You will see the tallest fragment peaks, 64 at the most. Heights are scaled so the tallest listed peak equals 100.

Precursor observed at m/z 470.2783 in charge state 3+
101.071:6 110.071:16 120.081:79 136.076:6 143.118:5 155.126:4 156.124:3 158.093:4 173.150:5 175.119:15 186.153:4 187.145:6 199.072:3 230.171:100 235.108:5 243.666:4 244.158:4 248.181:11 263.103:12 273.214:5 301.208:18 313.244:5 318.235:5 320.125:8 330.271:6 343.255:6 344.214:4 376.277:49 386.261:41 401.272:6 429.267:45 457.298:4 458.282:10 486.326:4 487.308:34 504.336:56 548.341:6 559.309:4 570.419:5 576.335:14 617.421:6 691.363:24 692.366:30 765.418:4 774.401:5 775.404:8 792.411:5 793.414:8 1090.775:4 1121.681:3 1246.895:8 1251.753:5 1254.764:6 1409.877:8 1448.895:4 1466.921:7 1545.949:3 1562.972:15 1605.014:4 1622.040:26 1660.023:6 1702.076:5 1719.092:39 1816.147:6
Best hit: [TMT6plex]-AQFDTLQK[TMT6plex] (confidence 99%)
Modifications: a TMT 6/10/11-plex tag on the N-terminus and a TMT 6/10/11-plex tag on K8; Formula: C58[13C]8H107N13[15N]2O18; Calculated monoisotopic mass: 1407.8128 Da; Bond coverage: 7 of 7; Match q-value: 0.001; From protein: Tyrosine-protein kinase Yes (YES1, P07947); Protein's organism: Homo sapiens
Matched peaks:
y1+ +K[TMT6plex] 376.277
y2+ +Q 504.336
y3+ +L 617.421
b1+ +[TMT6plex]-A 301.208
b2+ +Q 429.267
b3+ +F 576.335
b4+ +D 691.363
b5+ +T 792.411
y2-H2O+ 486.326
y2-NH3+ 487.308
y2-NH3++ 244.158
b3-NH3+ 559.309
b5-H2O+ 774.401
a1+ 273.214
a2+ 401.272
a3+ 548.341
internal FD-CO 235.108
internal FD 263.103
imm(Q) 101.071
imm(F) 120.081
cleaved tag 230.171

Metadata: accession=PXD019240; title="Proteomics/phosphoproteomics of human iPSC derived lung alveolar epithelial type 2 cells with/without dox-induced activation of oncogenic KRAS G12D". The biological source of the sample is Homo sapiens. Experimental condition: strain: iPSC line with NKX2-1 GFP and SFTPC tdTomato reporters; material: iPSC-derived alveolar epithelial type 2 cells; genotype: doxycycline-inducible KRAS G12D in AAVS1; extract: whole proteome; tmt mix: doxycycline vs vehicle. Enzyme used for proteolysis: trypsin. Instrument of acquisition: Q Exactive HF-X. The software merged each recognised isotope cluster into one peak at charge 1.